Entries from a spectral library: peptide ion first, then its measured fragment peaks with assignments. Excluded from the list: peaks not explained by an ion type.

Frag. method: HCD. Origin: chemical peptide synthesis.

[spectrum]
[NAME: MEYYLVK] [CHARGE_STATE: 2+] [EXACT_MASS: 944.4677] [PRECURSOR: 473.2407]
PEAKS
233.095=1.00 a2
136.076=0.89 imm Y
246.181=0.74 y2
147.113=0.69 y1
456.176=0.67 internal EYY
440.218=0.49 internal YYL
261.090=0.47 b2
359.265=0.42 y3
129.102=0.38 y1-H2O
438.166=0.36 internal EYY-H2O
130.086=0.35 y1-NH3
685.390=0.35 y5
522.328=0.32 y4
814.435=0.22 y6
424.152=0.15 b3
569.261=0.13 internal EYYL
228.171=0.10 y2-H2O
796.424=0.06 y6-H2O
376.221=0.05 internal YLV
Reliability: secure, 99%